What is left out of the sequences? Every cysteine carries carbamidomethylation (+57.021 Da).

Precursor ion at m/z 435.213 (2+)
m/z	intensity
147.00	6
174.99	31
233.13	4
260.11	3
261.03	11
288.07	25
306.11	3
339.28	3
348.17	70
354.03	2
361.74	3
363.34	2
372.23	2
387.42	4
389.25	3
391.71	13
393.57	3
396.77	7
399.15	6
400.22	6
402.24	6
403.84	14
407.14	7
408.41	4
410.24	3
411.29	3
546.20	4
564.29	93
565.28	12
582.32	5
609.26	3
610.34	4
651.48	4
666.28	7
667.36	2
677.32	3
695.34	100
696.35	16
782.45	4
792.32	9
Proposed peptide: SSMEFLR (almost certain, 98%)
Modified residues: none | Theoretical neutral mass: 868.4113 Da | Backbone bonds with an ion: 4 of 6 | Neutral mass: 868.411 Da | Order not shown by the fragments: E4-F5, L6-R7
Annotated peaks: y5 = 695.34; y4 = 564.29; y5++ = 348.17; b2 or y1 = 174.99; y2 or b3-H2O = 288.07; y5 M+1 = 696.35; y6++ = 391.71; y4 M+1 = 565.28; a4 = 407.14; a2 = 147.00; b5 = 582.32; y4-H2O = 546.20; y6 = 782.45; b3 = 306.11

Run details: Organisms in this study: Mesomycoplasma hyopneumoniae 232 and Mycoplasma feriruminatoris. The sample: strain: 232; material: cells; medium: Hayflick medium without glucose with 0.5% sodium pyruvate; time: 48 h growth. Enzyme used for proteolysis: trypsin. How were the spectra acquired? On LTQ Orbitrap Velos, using CID. Low-resolution MS/MS; allow 0.5 m/z on fragment masses.